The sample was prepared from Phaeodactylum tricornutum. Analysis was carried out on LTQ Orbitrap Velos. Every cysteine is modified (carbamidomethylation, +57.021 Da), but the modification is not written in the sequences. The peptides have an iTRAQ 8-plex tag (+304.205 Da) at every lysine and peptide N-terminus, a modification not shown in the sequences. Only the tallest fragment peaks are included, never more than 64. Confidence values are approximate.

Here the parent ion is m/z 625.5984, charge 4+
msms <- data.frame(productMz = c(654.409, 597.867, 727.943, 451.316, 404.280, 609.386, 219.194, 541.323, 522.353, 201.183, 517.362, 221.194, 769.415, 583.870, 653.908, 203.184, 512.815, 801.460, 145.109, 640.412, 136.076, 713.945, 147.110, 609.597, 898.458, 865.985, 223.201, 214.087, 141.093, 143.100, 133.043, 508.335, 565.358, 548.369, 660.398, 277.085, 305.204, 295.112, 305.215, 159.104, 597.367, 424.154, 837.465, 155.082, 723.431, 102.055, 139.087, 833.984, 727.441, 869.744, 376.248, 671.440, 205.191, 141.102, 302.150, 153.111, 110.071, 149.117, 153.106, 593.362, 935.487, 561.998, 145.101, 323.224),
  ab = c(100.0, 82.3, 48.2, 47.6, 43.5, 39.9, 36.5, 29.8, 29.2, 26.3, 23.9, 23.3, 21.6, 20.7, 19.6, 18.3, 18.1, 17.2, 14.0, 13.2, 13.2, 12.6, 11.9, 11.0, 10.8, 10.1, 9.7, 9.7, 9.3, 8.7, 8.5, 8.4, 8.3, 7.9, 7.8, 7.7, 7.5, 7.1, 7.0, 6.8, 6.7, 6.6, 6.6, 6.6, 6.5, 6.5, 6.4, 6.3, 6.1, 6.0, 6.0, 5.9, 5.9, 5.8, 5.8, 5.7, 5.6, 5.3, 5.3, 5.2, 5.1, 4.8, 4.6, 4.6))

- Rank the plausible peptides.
  ATKDGLLFM(ox)ECSAK (0.99)

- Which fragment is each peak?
  m/z 102.055: E immonium
m/z 133.043: C(cam) immonium
m/z 277.085: int(M(ox)E)
m/z 295.112: int(FM(ox))
m/z 305.215: cleaved tag
m/z 376.248: b1
m/z 424.154: int(FM(ox)E)
m/z 451.316: y1
m/z 512.815: b4++
m/z 522.353: y2
m/z 541.323: b5++
m/z 597.867: b6++
m/z 609.386: y3
m/z 609.597: precursor-CH4SO++++
m/z 654.409: b7++
m/z 727.943: b8++
m/z 769.415: y4
m/z 801.460: b9++
m/z 865.985: b10++
m/z 898.458: y5

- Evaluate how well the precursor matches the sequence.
  The theoretical m/z is 625.5983, which gives an error of +0.2 ppm.

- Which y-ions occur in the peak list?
  y1, y2, y3, y4 and y5.

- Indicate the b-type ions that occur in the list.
  b1, b4, b5, b6, b7, b8, b9 and b10.